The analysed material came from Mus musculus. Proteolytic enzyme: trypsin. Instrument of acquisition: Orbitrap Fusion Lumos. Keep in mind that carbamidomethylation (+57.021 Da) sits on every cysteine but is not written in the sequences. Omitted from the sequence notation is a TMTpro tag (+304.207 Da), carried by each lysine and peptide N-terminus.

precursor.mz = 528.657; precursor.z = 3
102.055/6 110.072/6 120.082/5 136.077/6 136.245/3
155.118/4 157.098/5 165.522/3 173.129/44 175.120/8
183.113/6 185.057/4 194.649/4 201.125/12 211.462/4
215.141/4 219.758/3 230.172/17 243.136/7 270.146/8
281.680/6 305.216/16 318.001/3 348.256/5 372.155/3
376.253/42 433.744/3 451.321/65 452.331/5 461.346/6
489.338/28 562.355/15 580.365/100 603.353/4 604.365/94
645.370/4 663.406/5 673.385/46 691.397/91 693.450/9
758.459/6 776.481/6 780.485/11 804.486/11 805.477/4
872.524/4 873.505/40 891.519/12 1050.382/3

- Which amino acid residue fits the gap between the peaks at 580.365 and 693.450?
  Difference 113.085, in line with leucine or isoleucine (L/I) (residue mass 113.084).

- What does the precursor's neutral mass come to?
  Neutral mass: 1582.949 Da; formula: (m/z − 1.00728) × 3.

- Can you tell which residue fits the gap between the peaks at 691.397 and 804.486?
  The spacing of 113.089 matches leucine or isoleucine (L/I), whose residue mass is 113.084.

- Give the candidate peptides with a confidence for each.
  1. AIDSLSIEK 99%

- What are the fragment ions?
  E immonium at 102.055, internal SL-CO at 173.129, internal SL-H2O at 183.113, internal SL at 201.125, internal IE-CO at 215.141, internal IE at 243.136, y2-H2O++ at 281.680, cleaved tag at 305.216, a1 at 348.256, b1 at 376.253, y1 at 451.321, a2 at 461.346, b2 at 489.338, y2-H2O at 562.355, y2 at 580.365, b3 at 604.365, a4 at 663.406, b4-H2O at 673.385, b4 at 691.397, y3 at 693.450, y4 at 780.485, b5 at 804.486, b6-H2O at 873.505, b6 at 891.519

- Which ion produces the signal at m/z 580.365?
  m/z 580.365, ion y2, the last 2 residues (EK), charge 1+.

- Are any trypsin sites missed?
  No, none.